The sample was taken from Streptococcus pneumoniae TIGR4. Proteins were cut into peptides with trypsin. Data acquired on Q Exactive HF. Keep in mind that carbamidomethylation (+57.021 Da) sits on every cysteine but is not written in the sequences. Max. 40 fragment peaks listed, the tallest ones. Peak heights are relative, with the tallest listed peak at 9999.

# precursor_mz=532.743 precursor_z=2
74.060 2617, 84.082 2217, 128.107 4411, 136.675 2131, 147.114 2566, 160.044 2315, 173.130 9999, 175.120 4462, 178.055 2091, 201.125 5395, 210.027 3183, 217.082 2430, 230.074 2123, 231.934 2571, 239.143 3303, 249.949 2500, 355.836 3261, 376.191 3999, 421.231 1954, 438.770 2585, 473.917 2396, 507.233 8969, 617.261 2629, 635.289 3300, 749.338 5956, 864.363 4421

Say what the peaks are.
  175.120 y1
  376.191 y3
  507.233 y4
  635.289 y5
  749.338 y6
  864.363 y7
  201.125 b2
  173.130 a2
  217.082 internal TD
  74.060 immonium T

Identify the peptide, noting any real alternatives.
- VTDNQMNSR (prob. 99%)

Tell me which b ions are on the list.
b2.

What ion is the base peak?
The ion observed at m/z 173.130 is a2. It represents the first 2 residues (VT), charge 1+, minus CO.